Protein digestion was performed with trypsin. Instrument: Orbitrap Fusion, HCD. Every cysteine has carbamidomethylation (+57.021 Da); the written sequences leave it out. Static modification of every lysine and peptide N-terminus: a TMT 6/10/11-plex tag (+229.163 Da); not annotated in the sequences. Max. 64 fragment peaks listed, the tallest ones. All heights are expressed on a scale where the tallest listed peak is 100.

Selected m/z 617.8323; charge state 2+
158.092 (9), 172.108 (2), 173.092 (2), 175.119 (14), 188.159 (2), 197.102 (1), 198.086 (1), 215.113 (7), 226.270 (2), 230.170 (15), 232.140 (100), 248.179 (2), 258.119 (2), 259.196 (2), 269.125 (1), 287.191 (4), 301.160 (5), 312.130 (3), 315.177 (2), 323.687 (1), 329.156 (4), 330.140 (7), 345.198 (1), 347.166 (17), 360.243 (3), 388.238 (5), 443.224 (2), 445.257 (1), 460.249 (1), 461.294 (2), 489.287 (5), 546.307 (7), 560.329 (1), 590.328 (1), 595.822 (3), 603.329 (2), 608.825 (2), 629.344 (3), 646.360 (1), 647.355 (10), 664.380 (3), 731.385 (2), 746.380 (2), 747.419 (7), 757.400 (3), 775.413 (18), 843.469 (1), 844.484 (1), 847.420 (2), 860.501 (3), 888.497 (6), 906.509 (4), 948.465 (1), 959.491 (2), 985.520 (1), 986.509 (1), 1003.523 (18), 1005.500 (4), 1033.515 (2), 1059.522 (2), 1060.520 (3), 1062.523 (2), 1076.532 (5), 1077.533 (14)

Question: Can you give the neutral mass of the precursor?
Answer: Using (m/z − 1.00728) × 2, the mass is 1233.650 Da.

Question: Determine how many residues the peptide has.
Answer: 10 residues long.

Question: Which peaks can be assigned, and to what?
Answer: y2 232.140, b8 1003.523, b6 775.413, y3 347.166, intact tag 230.170, y1 175.119, b5 647.355, y1-NH3 158.092, a6 747.419, y3-NH3 330.140, b4 546.307, y2-NH3 215.113, b7 888.497, b3 489.287, b2 388.238, b1 287.191, y3-H2O 329.156, a2 360.243, b5-H2O 629.344, a7 860.501, b6-H2O 757.400, precursor-H2O^2 608.825, y8 847.420, y7 746.380, a3 461.294, y4-NH3 443.224, a1 259.196, y4 460.249, y9 948.465, b8-H2O 985.520

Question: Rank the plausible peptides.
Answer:
1) GTTGTQLN[Deamidated]GR, almost certain

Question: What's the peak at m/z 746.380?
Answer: The ion at m/z 746.380 is y7, corresponding to the last 7 residues (GTQLNGR), charge 1+.

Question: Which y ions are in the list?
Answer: y1, y2, y3, y4, y7, y8 and y9.

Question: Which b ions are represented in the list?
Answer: b1, b2, b3, b4, b5, b6, b7 and b8.

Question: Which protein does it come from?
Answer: Protein LSM14 homolog B (LSM14B, Q9BX40), residues 179 to 188.